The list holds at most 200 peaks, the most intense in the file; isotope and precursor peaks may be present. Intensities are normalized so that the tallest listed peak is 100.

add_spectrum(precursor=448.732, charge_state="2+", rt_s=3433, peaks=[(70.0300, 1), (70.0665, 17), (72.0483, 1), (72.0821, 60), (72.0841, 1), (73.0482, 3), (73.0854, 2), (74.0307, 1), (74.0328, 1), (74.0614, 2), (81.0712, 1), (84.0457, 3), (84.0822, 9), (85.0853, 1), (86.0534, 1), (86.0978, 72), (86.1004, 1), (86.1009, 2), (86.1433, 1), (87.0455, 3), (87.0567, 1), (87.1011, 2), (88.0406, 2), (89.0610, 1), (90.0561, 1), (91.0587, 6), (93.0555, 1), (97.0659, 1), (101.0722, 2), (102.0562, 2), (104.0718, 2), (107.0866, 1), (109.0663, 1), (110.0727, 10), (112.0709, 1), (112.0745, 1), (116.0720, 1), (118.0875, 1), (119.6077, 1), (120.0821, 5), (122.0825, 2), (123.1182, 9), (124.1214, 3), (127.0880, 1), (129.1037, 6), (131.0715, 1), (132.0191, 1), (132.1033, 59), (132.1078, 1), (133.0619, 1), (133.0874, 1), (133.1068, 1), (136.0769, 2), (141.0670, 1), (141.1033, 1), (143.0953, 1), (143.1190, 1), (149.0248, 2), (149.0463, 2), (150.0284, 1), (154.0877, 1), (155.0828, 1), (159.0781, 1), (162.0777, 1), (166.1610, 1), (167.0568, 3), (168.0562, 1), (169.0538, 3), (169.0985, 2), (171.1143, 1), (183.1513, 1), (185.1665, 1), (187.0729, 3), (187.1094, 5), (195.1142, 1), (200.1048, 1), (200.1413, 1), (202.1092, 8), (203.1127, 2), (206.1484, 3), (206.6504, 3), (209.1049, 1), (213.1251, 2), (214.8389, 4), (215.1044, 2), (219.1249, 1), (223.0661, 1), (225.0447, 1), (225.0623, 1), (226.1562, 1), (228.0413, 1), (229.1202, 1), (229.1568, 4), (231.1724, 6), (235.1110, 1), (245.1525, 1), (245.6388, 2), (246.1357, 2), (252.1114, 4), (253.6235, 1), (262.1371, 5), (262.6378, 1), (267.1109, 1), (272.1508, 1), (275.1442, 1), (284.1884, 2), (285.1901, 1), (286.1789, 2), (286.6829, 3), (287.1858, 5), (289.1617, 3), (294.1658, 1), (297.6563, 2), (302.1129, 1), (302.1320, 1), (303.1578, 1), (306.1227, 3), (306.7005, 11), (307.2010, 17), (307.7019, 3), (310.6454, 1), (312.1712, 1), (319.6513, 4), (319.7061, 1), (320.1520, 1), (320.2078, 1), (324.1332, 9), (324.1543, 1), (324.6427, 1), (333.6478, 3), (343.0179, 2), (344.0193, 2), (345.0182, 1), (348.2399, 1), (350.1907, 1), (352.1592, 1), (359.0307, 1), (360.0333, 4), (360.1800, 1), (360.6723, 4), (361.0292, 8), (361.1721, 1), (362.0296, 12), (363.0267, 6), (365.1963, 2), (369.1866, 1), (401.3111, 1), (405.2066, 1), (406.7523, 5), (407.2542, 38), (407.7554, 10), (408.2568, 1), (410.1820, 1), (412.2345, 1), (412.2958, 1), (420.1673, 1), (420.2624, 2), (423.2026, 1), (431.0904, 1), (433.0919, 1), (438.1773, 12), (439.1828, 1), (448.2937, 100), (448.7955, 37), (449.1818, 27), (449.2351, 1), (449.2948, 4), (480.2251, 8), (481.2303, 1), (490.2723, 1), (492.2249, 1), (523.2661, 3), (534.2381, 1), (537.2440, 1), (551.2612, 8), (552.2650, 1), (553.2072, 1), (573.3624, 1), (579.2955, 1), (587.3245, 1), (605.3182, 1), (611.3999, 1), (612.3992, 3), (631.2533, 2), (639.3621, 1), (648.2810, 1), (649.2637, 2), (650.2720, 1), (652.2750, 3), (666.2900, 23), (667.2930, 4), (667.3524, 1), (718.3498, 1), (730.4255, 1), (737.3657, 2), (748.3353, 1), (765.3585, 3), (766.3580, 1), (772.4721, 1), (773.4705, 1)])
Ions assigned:
72.0821: immonium V
73.0854: immonium V M+1
84.0457: immonium E-H2O
86.0978: immonium L/I
87.0567: immonium N
88.0406: immonium D
102.0562: immonium E
110.0727: immonium H
132.1033: y1
159.0781: a2
187.0729: b2
187.1094: int(DV-CO)
215.1044: int(DV)
229.1202: int(ID)
231.1724: y2
252.1114: int(HN)
267.1109: int(EH)
306.1227: b3-H2O
324.1332: b3
324.6427: b6-H2O 2+
333.6478: b6 2+
365.1963: int(HNI)
410.1820: a4
420.1673: b4-H2O
438.1773: b4
439.1828: b4 M+1
480.2251: int(HNID)
481.2303: int(HNID) M+1
523.2661: a5
534.2381: b5-NH3
551.2612: b5
552.2650: b5 M+1
648.2810: b6-H2O
649.2637: b6-NH3
650.2720: b6-NH3 M+1
666.2900: b6
667.2930: b6 M+1
737.3657: a7
748.3353: b7-NH3
765.3585: b7
766.3580: b7 M+1
Best candidate: GEHNIDVL
Probability correct: 85%
Mods: none
Molecular formula: C38H61N11O14
Calculated mass: 895.4399 Da
Bond coverage: 6 of 7
Organism: Sus scrofa
Observed mass: 895.449 Da
Order not fixed by the main ion series: G1-E2

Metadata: The sample is from Homo sapiens. The study examines how knocking out single genes of the HLA class I antigen processing and presentation machinery (B2M, TAP1, TAP2, TAPBP, IRF2, PDIA3, ERAP1, GANAB, SPPL3, CANX, CALR) in isogenic HAP1 cells changes the presented immunopeptidome compared with wild type cells. Three biological replicates per clone were immunoprecipitated for HLA-I peptides and measured by DDA and DIA, alongside shotgun proteomics. Sample conditions: strain: HAP1; material: cultured cells; extract: HLA class I immunopeptides (W6/32 immunoprecipitation). Prep note: protease digestion skipped. Mass spectrometer Q Exactive HF, fragmentation HCD.